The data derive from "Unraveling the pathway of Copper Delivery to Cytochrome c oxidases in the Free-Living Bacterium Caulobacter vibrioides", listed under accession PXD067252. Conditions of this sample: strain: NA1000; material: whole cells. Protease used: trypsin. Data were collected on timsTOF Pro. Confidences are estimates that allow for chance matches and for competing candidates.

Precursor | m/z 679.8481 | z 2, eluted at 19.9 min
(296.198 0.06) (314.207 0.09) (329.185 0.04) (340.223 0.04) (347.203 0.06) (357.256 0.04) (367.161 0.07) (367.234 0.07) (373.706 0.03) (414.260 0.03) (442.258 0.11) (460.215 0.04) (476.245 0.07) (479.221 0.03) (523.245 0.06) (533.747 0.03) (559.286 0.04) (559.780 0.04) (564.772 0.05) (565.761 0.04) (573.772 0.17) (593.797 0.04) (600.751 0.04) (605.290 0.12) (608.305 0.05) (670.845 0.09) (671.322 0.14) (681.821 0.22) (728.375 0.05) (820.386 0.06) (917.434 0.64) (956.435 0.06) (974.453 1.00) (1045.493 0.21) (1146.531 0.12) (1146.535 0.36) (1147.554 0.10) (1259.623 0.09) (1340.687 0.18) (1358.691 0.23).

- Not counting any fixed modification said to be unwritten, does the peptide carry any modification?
  No modification to report.

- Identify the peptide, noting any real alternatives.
  VLTAGPSQEETAR
Match confidence: secure

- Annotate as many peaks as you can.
  347.203 y3 +TAR, 476.245 y4 +E, 605.290 y5 +E, 820.386 y7 +SQ, 917.434 y8 +P, 974.453 y9 +G, 1045.493 y10 +A, 523.245 y10 2+, 1146.535 y11 +T, 573.772 y11 2+, 1259.623 y12 +L, 314.207 b3 +VLT, 442.258 b5 +AG, 956.435 y9-H2O, 479.221 y9-NH3 2+, 564.772 y11-H2O 2+, 296.198 b3-H2O, 367.234 b4-H2O, 670.845 prec-H2O 2+, 1358.691 prec

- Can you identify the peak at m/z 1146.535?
  m/z 1146.535 is identified as y11, representing the last 11 residues (TAGPSQEETAR), charge 1+.

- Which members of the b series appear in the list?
  b3 and b5.

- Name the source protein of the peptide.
  tRNA dimethylallyltransferase (miaA, B8GXU1), residues 51 to 63.